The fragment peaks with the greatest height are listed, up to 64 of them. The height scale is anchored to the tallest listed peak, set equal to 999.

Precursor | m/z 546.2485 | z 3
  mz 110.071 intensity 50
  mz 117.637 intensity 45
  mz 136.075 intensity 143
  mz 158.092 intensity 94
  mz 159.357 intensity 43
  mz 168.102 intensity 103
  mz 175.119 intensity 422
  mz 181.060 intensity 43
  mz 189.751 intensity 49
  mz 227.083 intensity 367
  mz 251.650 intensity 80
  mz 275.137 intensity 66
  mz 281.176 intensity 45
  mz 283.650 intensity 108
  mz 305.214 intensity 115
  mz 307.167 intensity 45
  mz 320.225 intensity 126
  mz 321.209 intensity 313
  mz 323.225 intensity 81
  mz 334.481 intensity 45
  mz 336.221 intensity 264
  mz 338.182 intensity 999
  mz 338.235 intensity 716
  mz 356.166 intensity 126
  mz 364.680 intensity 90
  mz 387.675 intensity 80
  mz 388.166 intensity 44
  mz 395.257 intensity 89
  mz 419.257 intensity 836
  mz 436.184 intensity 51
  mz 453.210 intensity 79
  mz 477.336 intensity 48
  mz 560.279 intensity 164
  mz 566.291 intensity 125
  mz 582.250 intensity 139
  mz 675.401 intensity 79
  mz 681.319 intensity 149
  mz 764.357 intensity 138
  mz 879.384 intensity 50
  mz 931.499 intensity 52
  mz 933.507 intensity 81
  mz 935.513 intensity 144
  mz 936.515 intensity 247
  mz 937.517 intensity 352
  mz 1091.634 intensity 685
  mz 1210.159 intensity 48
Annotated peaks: 175.12 is y(1) +R; 338.18 is y(2) +Y; 453.21 is y(3) +D; 582.25 is y(4) +E; 681.32 is y(5) +V; 419.26 is b(1) +(tmtpro)-N; 566.29 is b(2) +M(ox); 158.09 is y(1)-NH3; 436.18 is y(3)-NH3; 764.36 is y(6)-CH4SO; 879.38 is y(7)-CH4SO; 136.08 is immonium Y; 305.21 is tag ion
Shortlist: {"(tmtpro)-NM(ox)QDM(ox)VEDYR": 0.99}
Calculated monoisotopic mass: 1635.7193 Da
Explained intensity: 40%
Bond coverage: 7 of 9
Organism: Homo sapiens
Precursor neutral mass: 1635.724 Da

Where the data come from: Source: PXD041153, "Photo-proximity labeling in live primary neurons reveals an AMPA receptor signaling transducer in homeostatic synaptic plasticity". The sample material stems from Rattus norvegicus. Recorded for this sample: material: primary neurons. Enzymatic digestion was performed using trypsin. Data were collected on Orbitrap Exploris 480. Where isotope peaks gave a fragment's charge, it was converted to its singly charged m/z.